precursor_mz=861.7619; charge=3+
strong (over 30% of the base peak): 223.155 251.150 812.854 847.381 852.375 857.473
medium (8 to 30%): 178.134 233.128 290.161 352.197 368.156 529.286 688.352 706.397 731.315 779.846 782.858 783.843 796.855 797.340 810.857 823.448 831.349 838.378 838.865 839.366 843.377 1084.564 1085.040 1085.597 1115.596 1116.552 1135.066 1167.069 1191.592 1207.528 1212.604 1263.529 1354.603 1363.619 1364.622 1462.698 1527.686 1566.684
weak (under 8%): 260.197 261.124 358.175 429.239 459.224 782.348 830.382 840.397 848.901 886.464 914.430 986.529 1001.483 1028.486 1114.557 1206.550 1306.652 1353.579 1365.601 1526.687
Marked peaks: a_2 at 223.16 | b_2 at 251.15 | y_19++ at 1116.55 | b_3 at 352.20 | y_20-CH4SO++ at 1135.07 | b_8 at 823.45 | y_20++ at 1167.07 | y_5 at 706.40 | b_10++ at 529.29 | y_10 at 1306.65 | y_7-CH4SO at 886.46 | y_2 at 260.20
Call: HITPLGGFPHYGEINEDWLM(+15.99)LK (prob. 90%)
Chemical formula: C120H175N29O33S
Theoretical neutral mass: 2582.2628 Da
Precursor mass error: +0.4 ppm
Share of listed intensity explained: 23%
Backbone bonds with an ion: 7 of 21
Species: Ectocarpus siliculosus
Observed mass: 2582.264 Da

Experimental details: Origin (species): Ectocarpus siliculosus. The sample: strain: Ec32; material: histones from isolated nuclei; extract: acid-extracted histones, SDS-PAGE gel band, protease digest. Proteins were proteolysed with trypsin. Acquisition details: instrument Q Exactive HF-X, fragmentation HCD.